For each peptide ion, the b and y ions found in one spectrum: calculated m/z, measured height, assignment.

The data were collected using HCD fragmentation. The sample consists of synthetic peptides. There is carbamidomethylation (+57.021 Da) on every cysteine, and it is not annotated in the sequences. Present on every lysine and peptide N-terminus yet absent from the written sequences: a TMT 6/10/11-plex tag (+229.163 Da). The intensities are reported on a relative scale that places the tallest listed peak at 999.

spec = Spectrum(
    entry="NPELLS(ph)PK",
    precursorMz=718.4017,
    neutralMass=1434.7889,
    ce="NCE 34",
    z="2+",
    peaks=[(344.213,709,"b1+"),(376.276,270,"y1+"),(441.266,40,"b2+"),(473.328,999,"y2+"),(570.308,250,"b3+"),(683.393,200,"b4+"),(796.477,110,"b5+"),(866.495,140,"y5+")]
)

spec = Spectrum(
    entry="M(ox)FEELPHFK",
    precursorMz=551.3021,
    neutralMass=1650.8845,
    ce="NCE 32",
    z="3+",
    peaks=[(330.705,450,"y3++"),(376.276,340,"y1+"),(377.206,40,"b1+"),(379.232,819,"y4++"),(435.774,90,"y5++"),(500.295,40,"y6++"),(523.344,999,"y2+"),(524.274,50,"b2+"),(565.281,90,"b7++"),(638.350,30,"y8++"),(653.317,90,"b3+"),(660.403,350,"y3+"),(757.456,320,"y4+"),(782.359,440,"b4+"),(870.540,10,"y5+"),(895.443,340,"b5+")]
)

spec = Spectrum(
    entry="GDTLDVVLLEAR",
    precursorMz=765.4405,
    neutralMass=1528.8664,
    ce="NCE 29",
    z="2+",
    peaks=[(175.119,240,"y1+"),(246.156,999,"y2+"),(402.219,519,"b2+"),(503.266,60,"b3+"),(601.367,60,"y5+"),(616.350,60,"b4+"),(700.435,60,"y6+"),(731.377,829,"b5+"),(799.504,819,"y7+"),(830.446,270,"b6+"),(914.531,150,"y8+"),(929.514,410,"b7+"),(1042.598,320,"b8+"),(1128.662,440,"y10+"),(1155.682,210,"b9+"),(1243.689,60,"y11+"),(1284.725,679,"b10+"),(1355.762,160,"b11+")]
)

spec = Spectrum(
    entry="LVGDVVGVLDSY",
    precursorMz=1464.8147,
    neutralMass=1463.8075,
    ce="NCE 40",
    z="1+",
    peaks=[(182.081,20,"y1+"),(269.113,10,"y2+"),(343.254,619,"b1+"),(442.323,180,"b2+"),(499.344,80,"b3+"),(614.371,999,"b4+"),(713.440,120,"b5+"),(812.508,50,"b6+"),(869.529,60,"b7+")]
)

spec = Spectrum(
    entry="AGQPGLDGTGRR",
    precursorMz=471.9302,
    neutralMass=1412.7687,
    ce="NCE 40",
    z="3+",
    peaks=[(175.119,779,"y1+"),(273.659,609,"y5++"),(301.207,120,"b1+"),(331.172,60,"y6++"),(358.229,280,"b2+"),(387.714,40,"y7++"),(388.242,30,"y3+"),(464.752,110,"y9++"),(486.287,999,"b3+"),(528.781,40,"y10++"),(546.311,170,"y5+"),(557.292,50,"y11++"),(620.336,60,"b11++"),(640.362,320,"b5+"),(661.338,90,"y6+"),(831.443,40,"y8+"),(868.473,130,"b7+")]
)

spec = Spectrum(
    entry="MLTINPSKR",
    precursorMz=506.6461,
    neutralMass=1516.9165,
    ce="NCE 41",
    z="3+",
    peaks=[(175.119,500,"y1+"),(266.692,10,"y2++"),(310.208,40,"y3++"),(358.734,200,"y4++"),(361.211,460,"b1+"),(415.756,60,"y5++"),(474.295,569,"b2+"),(522.822,110,"y7++"),(575.342,999,"b3+"),(579.364,210,"y8++"),(619.409,30,"y3+"),(688.427,240,"b4+"),(716.462,240,"y4+"),(802.469,260,"b5+"),(830.505,180,"y5+"),(943.589,110,"y6+"),(986.554,20,"b7+"),(1044.636,140,"y7+"),(1157.720,60,"y8+")]
)

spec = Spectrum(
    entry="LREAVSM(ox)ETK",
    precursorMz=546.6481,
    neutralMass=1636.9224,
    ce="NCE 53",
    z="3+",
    peaks=[(250.181,464,"b2++"),(314.703,363,"b3++"),(343.254,373,"b1+"),(350.221,222,"b4++"),(376.276,999,"y1+"),(399.755,81,"b5++"),(443.271,182,"b6++"),(477.323,484,"y2+"),(499.355,71,"b2+"),(606.366,222,"y3+"),(628.398,81,"b3+"),(699.435,111,"b4+"),(798.503,40,"b5+"),(885.536,50,"b6+")]
)

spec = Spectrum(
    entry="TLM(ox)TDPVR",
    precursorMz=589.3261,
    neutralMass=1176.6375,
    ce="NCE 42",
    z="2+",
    peaks=[(175.119,300,"y1+"),(274.187,10,"y2+"),(331.218,130,"b1+"),(371.240,999,"y3+"),(444.302,90,"b2+"),(486.267,40,"y4+"),(591.337,20,"b3+"),(807.412,70,"b5+")]
)